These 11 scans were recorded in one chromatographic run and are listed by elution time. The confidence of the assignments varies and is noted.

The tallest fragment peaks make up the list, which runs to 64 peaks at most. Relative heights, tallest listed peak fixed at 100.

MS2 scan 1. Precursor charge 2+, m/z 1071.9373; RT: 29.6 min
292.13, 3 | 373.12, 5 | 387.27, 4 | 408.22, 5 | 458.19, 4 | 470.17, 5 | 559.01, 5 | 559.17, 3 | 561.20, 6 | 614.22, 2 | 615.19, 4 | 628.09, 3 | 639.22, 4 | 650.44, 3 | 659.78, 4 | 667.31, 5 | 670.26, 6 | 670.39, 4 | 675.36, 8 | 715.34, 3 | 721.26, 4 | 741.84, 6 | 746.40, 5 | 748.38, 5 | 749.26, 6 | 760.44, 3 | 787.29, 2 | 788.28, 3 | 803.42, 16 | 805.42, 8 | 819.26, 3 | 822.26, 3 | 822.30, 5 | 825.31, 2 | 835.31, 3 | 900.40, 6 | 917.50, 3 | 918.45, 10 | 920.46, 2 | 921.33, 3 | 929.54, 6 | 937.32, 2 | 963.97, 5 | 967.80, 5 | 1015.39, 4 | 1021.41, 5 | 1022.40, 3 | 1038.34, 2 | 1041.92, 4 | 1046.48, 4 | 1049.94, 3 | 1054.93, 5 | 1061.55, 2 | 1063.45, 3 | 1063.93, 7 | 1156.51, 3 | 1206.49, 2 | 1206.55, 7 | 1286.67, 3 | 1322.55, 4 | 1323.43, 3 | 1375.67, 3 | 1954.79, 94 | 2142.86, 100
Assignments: 387.27 = y3, 675.36 = y5, 746.40 = y6, 803.42 = y7, 918.45 = y8, 1954.79 = y16, 1021.41 = y17++, 561.20 = b5, 822.30 = b7, 1323.43 = b11-NH3, 2142.86 = parent, 749.26 = internal PC(cam)DNFD
Call: TSPC(cam)DNFDC(cam)QN(deam)GAQC(cam)IVR
Assignment confidence: secure, 99%

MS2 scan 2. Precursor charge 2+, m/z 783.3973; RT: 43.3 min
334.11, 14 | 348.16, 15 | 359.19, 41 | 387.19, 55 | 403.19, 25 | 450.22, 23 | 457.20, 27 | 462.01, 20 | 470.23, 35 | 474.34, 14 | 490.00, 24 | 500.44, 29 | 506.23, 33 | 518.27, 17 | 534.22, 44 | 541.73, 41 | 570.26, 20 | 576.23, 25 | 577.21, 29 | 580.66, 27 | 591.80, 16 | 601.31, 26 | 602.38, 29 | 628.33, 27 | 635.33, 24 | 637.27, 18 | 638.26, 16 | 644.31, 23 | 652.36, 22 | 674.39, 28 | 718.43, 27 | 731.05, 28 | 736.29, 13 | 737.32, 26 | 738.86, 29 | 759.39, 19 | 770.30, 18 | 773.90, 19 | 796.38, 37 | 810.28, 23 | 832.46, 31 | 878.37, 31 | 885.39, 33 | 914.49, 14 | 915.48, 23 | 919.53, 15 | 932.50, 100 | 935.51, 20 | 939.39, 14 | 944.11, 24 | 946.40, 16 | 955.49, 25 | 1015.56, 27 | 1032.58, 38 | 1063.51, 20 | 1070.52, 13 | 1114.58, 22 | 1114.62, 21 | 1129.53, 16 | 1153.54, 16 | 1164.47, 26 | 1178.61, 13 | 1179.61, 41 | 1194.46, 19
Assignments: 474.34 = y4, 832.46 = y8, 1032.58 = y10, 1179.61 = y11, 387.19 = b4, 534.22 = b5, 915.48 = y9-H2O, 1015.56 = y10-NH3, 946.40 = b9-H2O
Call: DASLM(ox)VTN(deam)DGATILK
Assignment confidence: uncertain, 40%
Alternative assignments: anything else (uncertain, 60%)

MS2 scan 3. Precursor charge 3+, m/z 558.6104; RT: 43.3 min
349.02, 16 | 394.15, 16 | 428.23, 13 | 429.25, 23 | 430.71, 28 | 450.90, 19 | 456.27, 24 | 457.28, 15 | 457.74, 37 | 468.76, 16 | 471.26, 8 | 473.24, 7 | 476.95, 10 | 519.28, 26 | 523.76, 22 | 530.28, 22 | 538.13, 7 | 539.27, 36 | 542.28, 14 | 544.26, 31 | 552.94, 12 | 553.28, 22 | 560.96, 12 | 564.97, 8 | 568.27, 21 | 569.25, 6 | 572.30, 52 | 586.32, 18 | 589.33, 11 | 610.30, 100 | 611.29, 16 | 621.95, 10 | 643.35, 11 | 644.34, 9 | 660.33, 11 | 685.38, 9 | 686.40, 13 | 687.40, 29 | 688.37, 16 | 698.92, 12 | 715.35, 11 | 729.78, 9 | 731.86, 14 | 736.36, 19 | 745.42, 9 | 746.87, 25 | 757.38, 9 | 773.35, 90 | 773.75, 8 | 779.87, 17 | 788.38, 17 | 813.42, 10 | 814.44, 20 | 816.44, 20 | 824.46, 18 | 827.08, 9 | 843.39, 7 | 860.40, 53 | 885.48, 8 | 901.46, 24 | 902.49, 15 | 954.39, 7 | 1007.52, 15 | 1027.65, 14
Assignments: 539.27 = y4, 610.30 = y5, 773.35 = y6, 860.40 = y7, 572.30 = b6, 685.38 = b7, 814.44 = b8, 901.46 = b9, 568.27 = b11++, 523.76 = b10-H2O++, 552.94 = parent-NH3+++
Call: VSAKN(deam)ALESYAFNMK
Assignment confidence: favoured, 75%
Alternative assignments: anything else (outside chance, 25%)

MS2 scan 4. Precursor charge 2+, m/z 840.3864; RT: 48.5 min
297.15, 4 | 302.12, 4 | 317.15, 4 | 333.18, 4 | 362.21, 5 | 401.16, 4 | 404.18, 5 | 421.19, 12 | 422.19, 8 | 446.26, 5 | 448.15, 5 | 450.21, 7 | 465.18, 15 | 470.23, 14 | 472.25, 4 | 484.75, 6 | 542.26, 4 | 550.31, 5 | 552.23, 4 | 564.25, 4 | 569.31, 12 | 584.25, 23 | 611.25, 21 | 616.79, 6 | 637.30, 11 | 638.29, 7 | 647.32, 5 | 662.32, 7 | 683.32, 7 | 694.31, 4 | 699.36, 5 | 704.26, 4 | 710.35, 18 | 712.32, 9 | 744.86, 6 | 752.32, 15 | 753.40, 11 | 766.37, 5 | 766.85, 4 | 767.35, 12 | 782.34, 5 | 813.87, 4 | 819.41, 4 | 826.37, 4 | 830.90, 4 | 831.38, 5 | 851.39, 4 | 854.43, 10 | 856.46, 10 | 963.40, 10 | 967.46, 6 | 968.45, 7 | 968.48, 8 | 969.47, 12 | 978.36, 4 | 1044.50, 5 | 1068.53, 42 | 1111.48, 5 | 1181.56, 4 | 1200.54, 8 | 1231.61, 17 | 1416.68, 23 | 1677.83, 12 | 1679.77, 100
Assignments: 333.18 = y3, 470.23 = y4, 569.31 = y5, 854.43 = y8, 969.47 = y9, 1068.53 = y10, 1231.61 = y11, 766.85 = y13++, 1111.48 = b9, 767.35 = b13++, 421.19 = a3, 831.38 = parent-H2O++, 1679.77 = parent, 465.18 = internal N(deam)WY, 564.25 = internal N(deam)WYV
Call: FN(deam)WYVDGVEVHN(deam)AK
Assignment confidence: probable, 90%

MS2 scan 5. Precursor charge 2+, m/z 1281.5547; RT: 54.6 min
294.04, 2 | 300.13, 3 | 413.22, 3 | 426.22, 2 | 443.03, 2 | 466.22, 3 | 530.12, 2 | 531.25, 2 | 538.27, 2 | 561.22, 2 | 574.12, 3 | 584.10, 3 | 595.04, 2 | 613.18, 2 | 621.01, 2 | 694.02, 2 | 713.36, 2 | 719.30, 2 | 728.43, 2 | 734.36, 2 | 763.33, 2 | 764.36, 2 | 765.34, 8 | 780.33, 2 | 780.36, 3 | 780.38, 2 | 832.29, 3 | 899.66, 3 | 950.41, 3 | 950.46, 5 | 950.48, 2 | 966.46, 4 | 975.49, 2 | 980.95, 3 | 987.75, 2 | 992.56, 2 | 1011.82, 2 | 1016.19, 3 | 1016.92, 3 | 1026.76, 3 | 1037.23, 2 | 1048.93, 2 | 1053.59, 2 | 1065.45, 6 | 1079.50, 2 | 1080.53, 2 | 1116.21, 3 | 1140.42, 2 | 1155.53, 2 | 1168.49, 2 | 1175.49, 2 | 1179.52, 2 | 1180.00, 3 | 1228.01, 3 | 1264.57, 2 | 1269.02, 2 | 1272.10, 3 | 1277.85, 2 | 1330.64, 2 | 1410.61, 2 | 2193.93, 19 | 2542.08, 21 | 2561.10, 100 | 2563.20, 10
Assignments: 538.27 = y4, 764.36 = y6, 950.41 = y8, 1065.45 = y9, 1179.52 = y20++, 780.36 = b7, 966.46 = b9, 1410.61 = b12
Call: GFYPSDISVEWESN(deam)GQ(deam)PENNYK
Assignment confidence: outside chance, 25%
Alternative assignments: GFYPSDISVEWESN(deam)GQPEN(deam)NYK (outside chance, 20%); GFYPSDISVEWESN(deam)GQPENN(deam)YK (outside chance, 15%); anything else (uncertain, 40%)
The doubt is over which residue is modified.

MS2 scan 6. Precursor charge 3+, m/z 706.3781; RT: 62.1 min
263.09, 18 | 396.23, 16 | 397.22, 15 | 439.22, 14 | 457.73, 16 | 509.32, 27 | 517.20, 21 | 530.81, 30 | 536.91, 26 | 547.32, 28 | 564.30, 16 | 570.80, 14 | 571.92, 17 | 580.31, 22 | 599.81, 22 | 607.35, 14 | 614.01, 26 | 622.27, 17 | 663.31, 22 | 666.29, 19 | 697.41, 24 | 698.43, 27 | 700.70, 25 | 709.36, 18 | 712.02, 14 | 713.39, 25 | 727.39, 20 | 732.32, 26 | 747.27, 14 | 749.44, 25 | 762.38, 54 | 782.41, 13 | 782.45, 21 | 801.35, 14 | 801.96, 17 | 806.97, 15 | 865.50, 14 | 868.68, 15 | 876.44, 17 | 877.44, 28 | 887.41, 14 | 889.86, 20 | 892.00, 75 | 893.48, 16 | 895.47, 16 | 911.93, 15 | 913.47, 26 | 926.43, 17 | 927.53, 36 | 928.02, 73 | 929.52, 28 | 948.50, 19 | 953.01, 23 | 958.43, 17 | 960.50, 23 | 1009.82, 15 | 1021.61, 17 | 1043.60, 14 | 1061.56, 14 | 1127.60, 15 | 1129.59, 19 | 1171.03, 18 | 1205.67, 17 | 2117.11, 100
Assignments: -
Call: unknown

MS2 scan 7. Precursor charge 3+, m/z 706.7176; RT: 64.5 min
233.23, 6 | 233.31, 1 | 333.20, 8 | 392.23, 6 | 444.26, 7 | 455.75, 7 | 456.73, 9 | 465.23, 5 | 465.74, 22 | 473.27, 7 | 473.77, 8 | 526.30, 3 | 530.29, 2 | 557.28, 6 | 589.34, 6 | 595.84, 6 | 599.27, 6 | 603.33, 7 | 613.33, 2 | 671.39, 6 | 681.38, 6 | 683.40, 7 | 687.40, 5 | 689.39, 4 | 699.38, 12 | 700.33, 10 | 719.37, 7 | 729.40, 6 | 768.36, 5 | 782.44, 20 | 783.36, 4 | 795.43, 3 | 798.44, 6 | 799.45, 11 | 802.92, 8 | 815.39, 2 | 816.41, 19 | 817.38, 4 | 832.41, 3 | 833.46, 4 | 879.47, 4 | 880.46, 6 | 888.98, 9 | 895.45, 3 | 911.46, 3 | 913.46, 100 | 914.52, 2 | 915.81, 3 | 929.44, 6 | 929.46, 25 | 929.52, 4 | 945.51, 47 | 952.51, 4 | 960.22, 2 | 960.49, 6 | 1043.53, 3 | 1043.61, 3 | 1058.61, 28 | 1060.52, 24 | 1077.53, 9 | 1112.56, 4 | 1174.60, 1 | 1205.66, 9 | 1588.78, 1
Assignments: -
Call: not identified

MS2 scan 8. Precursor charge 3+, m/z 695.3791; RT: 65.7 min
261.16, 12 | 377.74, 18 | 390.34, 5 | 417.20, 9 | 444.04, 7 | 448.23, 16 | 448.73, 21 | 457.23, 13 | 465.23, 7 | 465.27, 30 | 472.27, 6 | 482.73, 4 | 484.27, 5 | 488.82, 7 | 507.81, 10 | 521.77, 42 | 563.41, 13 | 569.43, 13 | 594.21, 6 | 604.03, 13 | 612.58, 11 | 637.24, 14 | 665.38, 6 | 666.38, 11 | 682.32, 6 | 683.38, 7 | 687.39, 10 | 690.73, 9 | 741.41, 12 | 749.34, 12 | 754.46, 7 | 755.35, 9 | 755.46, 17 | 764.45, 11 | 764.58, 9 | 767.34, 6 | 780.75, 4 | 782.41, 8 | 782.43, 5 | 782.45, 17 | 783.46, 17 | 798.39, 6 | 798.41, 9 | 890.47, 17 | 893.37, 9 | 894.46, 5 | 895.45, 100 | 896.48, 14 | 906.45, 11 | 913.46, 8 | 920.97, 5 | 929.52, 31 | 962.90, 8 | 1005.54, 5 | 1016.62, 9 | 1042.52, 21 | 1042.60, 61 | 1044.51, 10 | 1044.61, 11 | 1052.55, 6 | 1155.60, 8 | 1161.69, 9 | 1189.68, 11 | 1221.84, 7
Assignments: 798.41 = y7, 895.45 = y8, 448.23 = y8++, 1042.52 = y9, 521.77 = y9++, 1155.60 = y10, 683.38 = b7, 782.45 = b8, 929.52 = b9, 465.27 = b9++, 1042.60 = b10, 1189.68 = b11, 665.38 = b7-H2O, 764.45 = b8-H2O, 754.46 = a8
Call: RTVAAPSVFIFPPSD(-h2o)EQLK
Assignment confidence: outside chance, 20%
Alternative assignments: RTVAAPSVFIFPPSDE(-h2o)QLK (outside chance, 10%); RTVAAPSVFIFPPS(-h2o)DEQLK (outside chance, 10%); anything else (uncertain, 60%)
The doubt is over which residue is modified.

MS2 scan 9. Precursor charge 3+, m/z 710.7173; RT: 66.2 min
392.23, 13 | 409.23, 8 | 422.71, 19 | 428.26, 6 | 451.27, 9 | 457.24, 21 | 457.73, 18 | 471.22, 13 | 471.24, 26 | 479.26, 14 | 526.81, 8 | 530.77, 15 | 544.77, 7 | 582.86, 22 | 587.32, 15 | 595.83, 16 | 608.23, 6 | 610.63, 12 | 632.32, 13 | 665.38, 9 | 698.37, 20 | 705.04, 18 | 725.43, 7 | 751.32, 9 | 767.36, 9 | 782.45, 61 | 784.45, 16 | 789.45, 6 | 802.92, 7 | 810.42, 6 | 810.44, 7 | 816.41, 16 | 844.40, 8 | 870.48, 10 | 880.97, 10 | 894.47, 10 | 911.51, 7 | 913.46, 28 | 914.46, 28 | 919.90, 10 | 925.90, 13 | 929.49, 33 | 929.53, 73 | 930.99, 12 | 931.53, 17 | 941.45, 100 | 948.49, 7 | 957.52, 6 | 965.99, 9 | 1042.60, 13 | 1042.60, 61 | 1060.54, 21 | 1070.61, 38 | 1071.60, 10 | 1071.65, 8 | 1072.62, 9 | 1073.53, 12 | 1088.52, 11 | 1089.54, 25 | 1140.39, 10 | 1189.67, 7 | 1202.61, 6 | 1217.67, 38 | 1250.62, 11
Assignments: 632.32 = y5, 844.40 = y7, 422.71 = y7++, 941.45 = y8, 471.24 = y8++, 1088.52 = y9, 544.77 = y9++, 816.41 = y14++, 428.26 = b4, 782.45 = b8, 929.53 = b9, 1042.60 = b10, 1189.67 = b11, 665.38 = b7-H2O, 911.51 = b9-H2O, 705.04 = parent-NH3+++
Call: RTVAAPSVFIFPPS(fo)DEQLK
Assignment confidence: outside chance, 35%
Alternative assignments: anything else (favoured, 65%)

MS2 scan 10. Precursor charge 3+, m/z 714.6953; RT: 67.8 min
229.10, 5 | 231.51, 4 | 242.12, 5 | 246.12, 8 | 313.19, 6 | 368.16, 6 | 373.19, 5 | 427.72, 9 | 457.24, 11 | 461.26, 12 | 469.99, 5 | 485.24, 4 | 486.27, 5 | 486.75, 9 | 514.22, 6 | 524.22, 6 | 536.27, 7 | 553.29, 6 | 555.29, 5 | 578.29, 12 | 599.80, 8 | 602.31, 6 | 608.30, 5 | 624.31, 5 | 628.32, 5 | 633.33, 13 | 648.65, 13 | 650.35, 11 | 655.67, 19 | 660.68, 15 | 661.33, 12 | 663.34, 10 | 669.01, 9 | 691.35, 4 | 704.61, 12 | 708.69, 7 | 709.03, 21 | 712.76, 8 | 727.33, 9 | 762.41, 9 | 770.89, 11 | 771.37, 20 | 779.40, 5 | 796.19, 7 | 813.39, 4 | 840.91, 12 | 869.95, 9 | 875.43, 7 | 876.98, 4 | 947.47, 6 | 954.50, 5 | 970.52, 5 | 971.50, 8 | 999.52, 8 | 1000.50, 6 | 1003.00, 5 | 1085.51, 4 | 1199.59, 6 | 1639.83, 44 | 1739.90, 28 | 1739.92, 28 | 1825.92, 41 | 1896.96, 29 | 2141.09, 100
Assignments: 779.40 = y6, 770.89 = y12++, 1639.83 = y13, 869.95 = y14++, 1825.92 = y15, 1896.96 = y16, 999.52 = y17++, 602.31 = b7, 875.43 = b9, 486.27 = y4-NH3, 485.24 = b6-H2O, 1085.51 = b11-NH3, 1199.59 = b12-NH3, 708.69 = parent-H2O+++, 709.03 = parent-NH3+++, 373.19 = internal VC(cam)L
Call: SGTASVVC(cam)LLNNFYP(ox)REAK
Assignment confidence: outside chance, 35%
Alternative assignments: anything else (favoured, 65%)

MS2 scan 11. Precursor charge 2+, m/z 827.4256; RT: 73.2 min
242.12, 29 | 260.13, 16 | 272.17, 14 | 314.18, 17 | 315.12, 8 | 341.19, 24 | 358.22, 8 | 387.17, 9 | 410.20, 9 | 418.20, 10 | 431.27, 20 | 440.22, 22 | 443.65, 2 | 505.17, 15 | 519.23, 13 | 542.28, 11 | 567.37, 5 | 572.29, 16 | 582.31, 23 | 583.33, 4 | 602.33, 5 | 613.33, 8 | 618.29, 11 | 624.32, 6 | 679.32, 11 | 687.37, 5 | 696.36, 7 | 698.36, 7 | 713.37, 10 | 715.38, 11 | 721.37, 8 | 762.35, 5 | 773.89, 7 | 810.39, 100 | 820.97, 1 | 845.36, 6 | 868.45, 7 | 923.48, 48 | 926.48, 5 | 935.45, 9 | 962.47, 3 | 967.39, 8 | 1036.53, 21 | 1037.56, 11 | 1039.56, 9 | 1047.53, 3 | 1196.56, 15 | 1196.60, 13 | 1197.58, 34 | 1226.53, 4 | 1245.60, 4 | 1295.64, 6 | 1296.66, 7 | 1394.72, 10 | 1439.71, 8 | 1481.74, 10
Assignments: 272.17 = y2, 582.31 = y4, 696.36 = y5, 810.39 = y6, 923.48 = y7, 1196.60 = y9, 1295.64 = y10, 1394.72 = y11, 1481.74 = y12, 260.13 = b3, 618.29 = b6, 679.32 = y5-NH3, 341.19 = b4-H2O, 713.37 = b7-H2O
Call: TASVVC(cam)LLNNFYPR
Assignment confidence: secure, 99%

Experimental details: The protease used was trypsin. What were the spectra measured on? Q Exactive.